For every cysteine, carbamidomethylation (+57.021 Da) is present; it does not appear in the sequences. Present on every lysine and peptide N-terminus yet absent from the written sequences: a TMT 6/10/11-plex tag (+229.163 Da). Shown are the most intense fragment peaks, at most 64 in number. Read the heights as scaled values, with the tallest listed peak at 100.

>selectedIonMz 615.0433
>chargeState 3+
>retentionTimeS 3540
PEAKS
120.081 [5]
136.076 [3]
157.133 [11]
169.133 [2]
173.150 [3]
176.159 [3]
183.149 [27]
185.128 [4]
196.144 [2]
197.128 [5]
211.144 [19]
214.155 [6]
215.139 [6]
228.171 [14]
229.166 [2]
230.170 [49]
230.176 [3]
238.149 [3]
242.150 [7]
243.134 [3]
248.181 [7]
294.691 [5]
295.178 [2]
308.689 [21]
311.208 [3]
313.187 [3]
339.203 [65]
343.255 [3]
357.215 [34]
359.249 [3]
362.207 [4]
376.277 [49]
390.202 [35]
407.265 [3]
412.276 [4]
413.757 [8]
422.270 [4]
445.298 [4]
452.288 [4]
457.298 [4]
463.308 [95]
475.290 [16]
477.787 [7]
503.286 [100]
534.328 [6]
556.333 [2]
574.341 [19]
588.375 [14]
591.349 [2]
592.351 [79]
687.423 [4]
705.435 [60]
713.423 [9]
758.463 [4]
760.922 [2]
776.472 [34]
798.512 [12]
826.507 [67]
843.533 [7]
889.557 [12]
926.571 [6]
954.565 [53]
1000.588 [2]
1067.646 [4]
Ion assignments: y1 +K at 376.277 | y2 +S at 463.308 | y3 +E at 592.351 | y4 +L at 705.435 | y5 +A at 776.472 | y6 +L at 889.557 | b1 +C at 390.202 | b2 +L at 503.286 | b4 +LP at 713.423 | b5 +L at 826.507 | b6 +Q at 954.565 | b7 +L at 1067.646 | y1-NH3 at 359.249 | y2-H2O at 445.298 | y3-H2O at 574.341 | y4-H2O at 687.423 | y5-H2O at 758.463 | y7-NH3 at 1000.588 | a1 at 362.207 | a2 at 475.290 | a3 at 588.375 | a5 at 798.512 | a6 at 926.571 | internal LA-CO at 157.133 | internal LP-CO at 183.149 | internal LA at 185.128 | internal LP at 211.144 | internal LQ-CO at 214.155 | internal LE-CO at 215.139 | internal LQ at 242.150 | internal LE at 243.134 | internal QLA at 313.187 | internal PLQ at 339.203 | internal LPLQ at 452.288 | intact tag at 230.170
First choice: CLLPLQLALESK 99%
Modified residues: only the fixed ones
Chemical formula: C78[13C]8H149N17[15N]2O22S
Error: +1.4 ppm
Matched intensity: 84%
Cleavages seen: 10 of 11
Source protein: ARFGEF family member 3 (Arfgef3, A0A8I5ZMK5)
Residues: 49-60
Organism: Rattus norvegicus
Measured neutral mass: 1842.108 Da
Residues the ladder does not order: L3-P4

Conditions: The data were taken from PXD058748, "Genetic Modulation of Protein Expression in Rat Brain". The sample analysed here came from Rattus norvegicus. Digestion of the proteins employed trypsin. Fragmentation: HCD; instrument: Orbitrap Fusion.